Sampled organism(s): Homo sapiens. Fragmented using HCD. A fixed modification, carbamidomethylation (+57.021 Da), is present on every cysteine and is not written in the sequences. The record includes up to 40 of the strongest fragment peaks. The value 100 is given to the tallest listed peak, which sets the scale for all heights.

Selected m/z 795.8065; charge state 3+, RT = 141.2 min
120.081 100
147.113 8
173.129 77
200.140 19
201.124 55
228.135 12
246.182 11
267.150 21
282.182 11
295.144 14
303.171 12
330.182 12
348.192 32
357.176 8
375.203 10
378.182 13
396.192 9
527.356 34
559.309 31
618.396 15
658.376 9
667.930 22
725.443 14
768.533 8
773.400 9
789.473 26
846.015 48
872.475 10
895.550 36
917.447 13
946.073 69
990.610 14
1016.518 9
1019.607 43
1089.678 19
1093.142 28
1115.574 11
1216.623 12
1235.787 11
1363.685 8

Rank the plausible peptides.
SLFFTVLQDVPVRDLKPAIVK, probability 99%

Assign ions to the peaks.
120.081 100 imm. F
147.113 8 y1
173.129 77 a2
200.140 19 unassigned
201.124 55 b2
228.135 12 unassigned
246.182 11 y2
267.150 21 int. FF-CO
282.182 11 int. PAI
295.144 14 int. FF
303.171 12 unassigned
330.182 12 b3-H2O
348.192 32 b3
357.176 8 int. LQD
375.203 10 unassigned
378.182 13 int. FFT-H2O
396.192 9 int. FFT
527.356 34 y5
559.309 31 unassigned
618.396 15 y11^2+
658.376 9 unassigned
667.930 22 y12^2+
725.443 14 y13^2+
768.533 8 y7
773.400 9 unassigned
789.473 26 y14^2+
846.015 48 y15^2+
872.475 10 unassigned
895.550 36 y16^2+
917.447 13 unassigned
946.073 69 y17^2+
990.610 14 unassigned
1016.518 9 unassigned
1019.607 43 y18^2+
1089.678 19 unassigned
1093.142 28 y19^2+
1115.574 11 unassigned
1216.623 12 unassigned
1235.787 11 y11
1363.685 8 unassigned

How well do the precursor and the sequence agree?
From the calculated m/z, 795.8017, an error of +6.1 ppm follows.

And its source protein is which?
Alpha-2-macroglobulin (A2M, P01023), residues 1428 to 1448.